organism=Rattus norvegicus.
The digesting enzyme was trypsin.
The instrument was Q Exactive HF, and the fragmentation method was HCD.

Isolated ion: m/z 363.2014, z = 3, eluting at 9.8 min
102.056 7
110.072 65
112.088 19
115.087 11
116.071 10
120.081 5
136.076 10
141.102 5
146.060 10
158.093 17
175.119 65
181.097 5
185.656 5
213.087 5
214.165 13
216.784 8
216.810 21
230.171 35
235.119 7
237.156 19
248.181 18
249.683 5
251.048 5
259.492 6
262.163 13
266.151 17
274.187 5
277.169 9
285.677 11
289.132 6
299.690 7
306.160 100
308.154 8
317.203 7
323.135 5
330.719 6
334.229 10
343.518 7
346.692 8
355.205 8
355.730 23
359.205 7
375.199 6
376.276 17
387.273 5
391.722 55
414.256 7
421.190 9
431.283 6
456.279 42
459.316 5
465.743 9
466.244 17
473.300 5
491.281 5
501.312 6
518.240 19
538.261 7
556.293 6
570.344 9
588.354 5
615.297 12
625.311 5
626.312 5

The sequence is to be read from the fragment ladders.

The precursor has m/z 363.2014 and charge 3+, which gives a neutral mass of 1086.582 Da.

We read the y series from the C-terminus, starting from water plus a proton (19.018):
y1 175.119: +156.101 = R
y2 306.160: +131.041 = M
y3 421.190: +115.030 = D
y4 518.240: +97.050 = P
y5 615.297: +97.057 = P
End of the y ladder to MH+: 472.29 = a mass that would fit R + S, after taking off the terminal +229.16

b series, reading in from the N-terminus, initial value a proton (1.007):
b1 317.203: +316.196 = S with the terminal +229.16
b2 473.300: +156.097 = R

The peptide assignment is [TMT6plex]-SRPPDMR, for which the calculated mass is 1086.581 Da.

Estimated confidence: 99%
Peak annotations:
112.088 → R-NH3 immonium
158.093 → y1-NH3
175.119 → y1
213.087 → int PD
230.171 → cleaved tag
237.156 → b2++
277.169 → b3-NH3++
289.132 → y2-NH3
306.160 → y2
308.154 → y5++
317.203 → b1
391.722 → b5++
421.190 → y3
456.279 → b2-NH3
466.244 → int RPPD
473.300 → b2
518.240 → y4
615.297 → y5